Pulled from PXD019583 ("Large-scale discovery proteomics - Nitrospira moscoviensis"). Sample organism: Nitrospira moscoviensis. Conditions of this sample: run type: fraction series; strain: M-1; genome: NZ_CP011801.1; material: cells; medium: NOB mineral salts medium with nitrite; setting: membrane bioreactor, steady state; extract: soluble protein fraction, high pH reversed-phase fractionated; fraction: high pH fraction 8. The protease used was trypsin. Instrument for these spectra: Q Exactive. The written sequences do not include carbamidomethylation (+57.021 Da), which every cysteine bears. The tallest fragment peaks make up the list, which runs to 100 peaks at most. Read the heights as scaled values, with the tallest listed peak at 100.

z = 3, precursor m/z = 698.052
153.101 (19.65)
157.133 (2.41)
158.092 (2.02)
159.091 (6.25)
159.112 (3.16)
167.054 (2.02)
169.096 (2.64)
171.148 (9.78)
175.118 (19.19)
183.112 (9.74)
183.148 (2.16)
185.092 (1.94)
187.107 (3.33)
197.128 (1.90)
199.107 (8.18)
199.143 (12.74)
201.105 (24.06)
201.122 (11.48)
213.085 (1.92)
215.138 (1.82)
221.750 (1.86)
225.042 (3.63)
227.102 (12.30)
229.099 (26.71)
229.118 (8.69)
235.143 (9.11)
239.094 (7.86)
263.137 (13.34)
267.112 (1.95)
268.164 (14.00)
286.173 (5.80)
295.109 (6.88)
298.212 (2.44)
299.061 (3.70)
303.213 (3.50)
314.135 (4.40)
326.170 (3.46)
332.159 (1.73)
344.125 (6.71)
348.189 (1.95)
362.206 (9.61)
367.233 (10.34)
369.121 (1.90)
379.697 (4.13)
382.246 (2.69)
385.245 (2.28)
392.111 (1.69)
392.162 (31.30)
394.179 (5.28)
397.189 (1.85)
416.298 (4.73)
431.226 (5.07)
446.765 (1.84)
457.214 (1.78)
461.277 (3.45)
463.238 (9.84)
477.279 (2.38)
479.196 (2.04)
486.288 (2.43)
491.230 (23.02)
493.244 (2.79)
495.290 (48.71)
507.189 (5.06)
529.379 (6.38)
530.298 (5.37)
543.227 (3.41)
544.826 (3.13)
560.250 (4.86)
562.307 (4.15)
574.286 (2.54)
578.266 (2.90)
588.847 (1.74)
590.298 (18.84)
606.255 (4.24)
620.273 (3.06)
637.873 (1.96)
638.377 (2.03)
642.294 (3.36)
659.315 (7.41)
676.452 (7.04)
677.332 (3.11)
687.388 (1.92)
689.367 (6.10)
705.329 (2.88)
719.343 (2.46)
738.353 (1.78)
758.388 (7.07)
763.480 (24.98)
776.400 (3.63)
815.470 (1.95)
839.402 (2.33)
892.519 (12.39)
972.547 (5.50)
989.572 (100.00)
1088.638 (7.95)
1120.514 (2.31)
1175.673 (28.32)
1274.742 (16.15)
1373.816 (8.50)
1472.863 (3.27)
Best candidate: IDPMYVVVSVPESFLLKR [very strong]
Chemical formula: C98H158N22O26S | Calculated mass: 2091.1438 Da | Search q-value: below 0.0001 | Organism: Nitrospira moscoviensis | Observed mass: 2091.134 Da | Order not shown by the fragments: I1-D2
Peak identities:
* 158.092 = y1-NH3
* 159.112 = internal VS-CO
* 169.096 = internal VS-H2O
* 171.148 = internal VV-CO
* 175.118 = y1
* 185.092 = internal DP-CO
* 187.107 = internal VS
* 197.128 = internal VP
* 199.107 = internal PE-CO
* 199.143 = internal VV
* 201.105 = internal PM-CO
* 201.122 = a2
* 213.085 = internal DP
* 227.102 = internal PE
* 229.099 = internal PM
* 229.118 = b2
* 235.143 = internal YV-CO
* 263.137 = internal YV
* 268.164 = internal VVS-H2O
* 286.173 = internal VVS
* 295.109 = internal MY
* 298.212 = internal VVV
* 303.213 = y2
* 314.135 = internal PES
* 326.170 = b3
* 344.125 = internal DPM
* 348.189 = internal SFL
* 362.206 = internal YVV
* 382.246 = y6^2
* 385.245 = internal VVVS
* 392.162 = internal PMY
* 394.179 = internal MYV
* 416.298 = y3
* 446.765 = y7^2
* 457.214 = b4
* 461.277 = internal YVVV
* 486.288 = y8-H2O^2
* 491.230 = internal PMYV
* 493.244 = internal MYVV
* 495.290 = y8^2
* 507.189 = internal DPMY
* 529.379 = y4
* 544.826 = y9^2
* 574.286 = internal PESFL
* 590.298 = internal PMYVV
* 620.273 = b5
* 637.873 = y11^2
* 638.377 = y11^2 isotope
* 676.452 = y5
* 689.367 = internal PMYVVV
* 719.343 = b6
* 763.480 = y6
* 892.519 = y7
* 972.547 = y8-NH3
* 989.572 = y8
* 1088.638 = y9
* 1175.673 = y10
* 1274.742 = y11
* 1373.816 = y12
* 1472.863 = y13